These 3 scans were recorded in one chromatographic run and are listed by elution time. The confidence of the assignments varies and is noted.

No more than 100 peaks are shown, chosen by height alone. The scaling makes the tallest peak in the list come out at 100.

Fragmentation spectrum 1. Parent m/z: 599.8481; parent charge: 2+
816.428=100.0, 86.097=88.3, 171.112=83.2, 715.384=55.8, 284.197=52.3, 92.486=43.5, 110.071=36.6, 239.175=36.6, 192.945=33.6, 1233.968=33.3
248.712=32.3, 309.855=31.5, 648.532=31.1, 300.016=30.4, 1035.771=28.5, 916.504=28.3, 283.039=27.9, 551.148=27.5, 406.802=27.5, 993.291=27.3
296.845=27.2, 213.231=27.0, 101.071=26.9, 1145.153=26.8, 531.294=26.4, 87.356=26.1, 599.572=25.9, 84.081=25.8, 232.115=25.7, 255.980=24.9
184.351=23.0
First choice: VALVTGGAQGIGR (strong, 90%)
Chemical formula: C51H91N17O16 | Calculated mass: 1197.6830 Da | Precursor mass error: -1.1 ppm | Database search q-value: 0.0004 | Protein: 15-hydroxyprostaglandin dehydrogenase [NAD(+)] (hpgd, A0A671U0X7) | Protein's organism: Sparus aurata
Matched peaks:
y8 715.384
y9 816.428
b2 171.112
b3 284.197
immonium L/I 86.097
immonium Q 101.071

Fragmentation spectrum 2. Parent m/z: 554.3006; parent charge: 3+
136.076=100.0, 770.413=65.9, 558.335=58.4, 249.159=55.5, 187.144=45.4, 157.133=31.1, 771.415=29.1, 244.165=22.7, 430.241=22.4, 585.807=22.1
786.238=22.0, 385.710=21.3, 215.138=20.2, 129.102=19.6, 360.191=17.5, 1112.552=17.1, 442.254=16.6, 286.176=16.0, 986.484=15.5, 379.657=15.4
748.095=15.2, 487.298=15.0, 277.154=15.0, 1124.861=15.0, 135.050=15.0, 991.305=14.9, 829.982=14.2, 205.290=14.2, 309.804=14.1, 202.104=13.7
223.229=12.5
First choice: LYTLALTDPDAPSRK (strong, 90%)
Chemical formula: C74H121N19O24 | Calculated mass: 1659.8832 Da | Precursor mass error: -1.9 ppm | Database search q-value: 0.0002 | Protein: Phosphatidylethanolamine binding protein 1 (pebp1, A0A671XG20) | Protein's organism: Sparus aurata
Matched peaks:
y4 487.298
y5 558.335
y7 770.413
y7++ 385.710
y9 986.484
y11++ 585.807
b2 277.154
y1-H2O 129.102
b3-H2O 360.191
a2 249.159
internal TL-CO 187.144
internal TL 215.138
internal TLA 286.176
immonium Y 136.076
y7 iso1 771.415

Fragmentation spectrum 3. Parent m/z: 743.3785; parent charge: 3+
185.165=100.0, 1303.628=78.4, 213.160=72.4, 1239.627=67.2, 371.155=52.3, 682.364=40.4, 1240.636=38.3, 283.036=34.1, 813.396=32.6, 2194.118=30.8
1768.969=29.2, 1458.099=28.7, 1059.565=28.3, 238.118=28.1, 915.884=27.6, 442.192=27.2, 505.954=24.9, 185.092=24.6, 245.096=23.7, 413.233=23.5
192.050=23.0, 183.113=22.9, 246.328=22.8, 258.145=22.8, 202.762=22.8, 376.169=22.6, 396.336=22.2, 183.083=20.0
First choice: VIISAPSADAPM(+15.99)FVMGVNHQK (weak, 55%)
Matched peaks:
y6 682.364
y7 813.396
y11 1303.628
b2 213.160
y2-NH3 258.145
y11-CH4SO 1239.627
a2 185.165
internal PSAD 371.155
internal PSADA 442.192
y11-CH4SO iso1 1240.636

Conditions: In terms of species, the sample is from Sparus aurata. Experimental condition: material: liver; trial: hypoxia; time: 48 h. The digestion used trypsin. The instrument was Q Exactive.